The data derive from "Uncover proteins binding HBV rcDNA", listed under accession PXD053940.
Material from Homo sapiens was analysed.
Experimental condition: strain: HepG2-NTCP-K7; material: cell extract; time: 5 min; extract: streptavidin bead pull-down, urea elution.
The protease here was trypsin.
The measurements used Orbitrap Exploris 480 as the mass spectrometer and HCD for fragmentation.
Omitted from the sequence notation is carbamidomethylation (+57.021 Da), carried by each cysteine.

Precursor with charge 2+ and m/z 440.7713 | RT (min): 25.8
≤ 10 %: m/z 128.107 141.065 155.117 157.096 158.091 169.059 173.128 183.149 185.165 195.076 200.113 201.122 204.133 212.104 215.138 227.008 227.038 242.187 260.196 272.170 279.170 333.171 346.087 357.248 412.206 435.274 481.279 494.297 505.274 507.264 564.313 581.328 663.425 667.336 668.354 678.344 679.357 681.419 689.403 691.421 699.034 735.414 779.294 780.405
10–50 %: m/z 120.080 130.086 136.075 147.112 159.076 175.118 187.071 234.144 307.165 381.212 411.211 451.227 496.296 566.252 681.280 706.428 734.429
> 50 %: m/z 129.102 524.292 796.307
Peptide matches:
1. [+43.0058]-RPNLPLK (0.85)
Modified residues: carbamylation on the N-terminus
Elemental formula: C39H69N13O10
Theoretical neutral mass: 879.5290 Da
Error: -1.1 ppm
Share of listed intensity explained: 42%
Bond coverage: 5 of 6
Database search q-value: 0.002
Organism: Homo sapiens
Precursor neutral mass: 879.528 Da
Residues the ladder does not order: P2-N3
Annotated peaks:
- y1-H2O, 129.10
- y1-NH3, 130.09
- y1, 147.11
- b1, 200.11
- y2-H2O, 242.19
- y2, 260.20
- y3, 357.25
- b3, 411.21
- a4, 496.30
- b4-NH3, 507.26
- b4, 524.29
- b6, 734.43